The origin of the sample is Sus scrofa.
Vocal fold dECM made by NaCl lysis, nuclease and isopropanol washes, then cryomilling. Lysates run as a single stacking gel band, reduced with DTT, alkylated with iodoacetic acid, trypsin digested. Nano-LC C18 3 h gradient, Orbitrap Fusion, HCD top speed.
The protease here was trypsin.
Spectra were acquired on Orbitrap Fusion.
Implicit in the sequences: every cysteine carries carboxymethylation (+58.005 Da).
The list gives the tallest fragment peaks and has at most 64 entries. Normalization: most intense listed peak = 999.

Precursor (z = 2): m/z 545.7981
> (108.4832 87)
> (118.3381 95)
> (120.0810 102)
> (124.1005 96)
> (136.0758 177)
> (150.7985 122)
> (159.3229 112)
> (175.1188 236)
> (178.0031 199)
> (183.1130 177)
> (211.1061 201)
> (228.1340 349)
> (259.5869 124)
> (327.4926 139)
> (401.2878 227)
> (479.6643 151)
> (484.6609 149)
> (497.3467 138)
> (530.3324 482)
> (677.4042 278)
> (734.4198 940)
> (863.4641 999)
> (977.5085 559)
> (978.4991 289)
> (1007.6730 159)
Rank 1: INEGFELLR 0.99
Modified residues: none
Formula: C49H79N13O15
Calculated mass: 1089.5819 Da
Precursor mass error: -0.2 ppm
Observed mass: 1089.582 Da
Stretches of unproven order: none
Explained peaks: [(120.0810, "imm F"), (175.1188, "y1"), (211.1061, "b2-NH3"), (228.1340, "b2"), (401.2878, "y3"), (530.3324, "y4"), (677.4042, "y5"), (734.4198, "y6"), (863.4641, "y7"), (977.5085, "y8")]